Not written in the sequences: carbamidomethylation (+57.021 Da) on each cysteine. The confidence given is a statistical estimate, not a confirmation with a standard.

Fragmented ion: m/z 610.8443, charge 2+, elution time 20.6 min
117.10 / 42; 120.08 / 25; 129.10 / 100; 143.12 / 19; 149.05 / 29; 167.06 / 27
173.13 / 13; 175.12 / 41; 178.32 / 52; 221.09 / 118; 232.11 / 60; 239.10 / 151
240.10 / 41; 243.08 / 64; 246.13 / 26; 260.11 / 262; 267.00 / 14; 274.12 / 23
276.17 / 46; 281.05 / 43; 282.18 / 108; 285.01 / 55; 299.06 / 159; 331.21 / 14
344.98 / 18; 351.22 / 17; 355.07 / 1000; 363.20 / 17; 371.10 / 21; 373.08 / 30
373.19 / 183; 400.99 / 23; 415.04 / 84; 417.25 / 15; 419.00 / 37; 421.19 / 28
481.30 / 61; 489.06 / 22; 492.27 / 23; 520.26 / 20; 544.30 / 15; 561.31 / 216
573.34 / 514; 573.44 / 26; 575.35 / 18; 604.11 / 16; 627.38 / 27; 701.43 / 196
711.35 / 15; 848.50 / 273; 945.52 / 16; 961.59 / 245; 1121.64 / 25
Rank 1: VCLFKPITSR
Estimated confidence: near certain, 99%
Modified residues: only the fixed ones
Chemical formula: C55H93N15O14S
Theoretical neutral mass: 1219.6747 Da
Matched intensity: 48%
Bond coverage: 7 of 9
Precursor neutral mass: 1219.674 Da
Order not fixed by the main ion series: P6-I7, T8-S9
Ion assignments: immonium F at 120.08; y1 at 175.12; a2 at 232.11; int CL-28 at 246.13; b2 at 260.11; int CL at 274.12; int FK at 276.17; y6^2+ at 351.22; y3 at 363.20; b3 at 373.19; int CLF at 421.19; y8^2+ at 481.30; a4 at 492.27; b4 at 520.26; y9^2+ at 561.31; y5 at 573.34; y6 at 701.43; y7 at 848.50; y8 at 961.59

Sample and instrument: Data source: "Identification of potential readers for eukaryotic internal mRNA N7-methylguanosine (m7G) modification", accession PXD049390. Origin (species): Homo sapiens. Sample conditions: strain: HepG2; material: cell lysate; extract: biotinylated RNA probe streptavidin pull-down; fraction: gel band 03. Protease used: trypsin. Instrument used: Orbitrap Fusion Lumos.